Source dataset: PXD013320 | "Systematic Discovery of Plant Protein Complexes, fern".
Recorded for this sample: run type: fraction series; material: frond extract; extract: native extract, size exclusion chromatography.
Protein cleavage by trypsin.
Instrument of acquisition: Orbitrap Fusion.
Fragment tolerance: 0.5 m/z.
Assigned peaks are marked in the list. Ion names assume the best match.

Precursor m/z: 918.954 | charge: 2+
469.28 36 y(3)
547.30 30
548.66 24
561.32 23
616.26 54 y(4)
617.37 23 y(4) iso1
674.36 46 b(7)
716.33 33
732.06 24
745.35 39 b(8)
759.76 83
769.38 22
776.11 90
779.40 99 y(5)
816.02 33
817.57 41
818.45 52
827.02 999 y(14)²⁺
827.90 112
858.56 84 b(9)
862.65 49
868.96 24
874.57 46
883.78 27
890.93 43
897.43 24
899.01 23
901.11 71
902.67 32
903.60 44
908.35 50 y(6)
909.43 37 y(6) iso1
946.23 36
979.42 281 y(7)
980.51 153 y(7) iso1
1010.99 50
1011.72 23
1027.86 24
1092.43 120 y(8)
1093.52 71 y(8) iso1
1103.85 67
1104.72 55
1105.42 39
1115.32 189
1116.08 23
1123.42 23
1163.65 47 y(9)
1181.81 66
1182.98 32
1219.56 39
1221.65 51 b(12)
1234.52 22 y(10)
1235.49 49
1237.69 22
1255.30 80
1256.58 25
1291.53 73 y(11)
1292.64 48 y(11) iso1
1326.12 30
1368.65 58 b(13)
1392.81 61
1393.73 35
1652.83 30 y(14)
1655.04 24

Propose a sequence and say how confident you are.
{"LAPYTGAAIAEYFMYR": "almost certain, 99%"}

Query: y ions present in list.
y3, y4, y5, y6, y7, y8, y9, y10, y11 and y14.

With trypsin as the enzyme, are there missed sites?
No missed sites.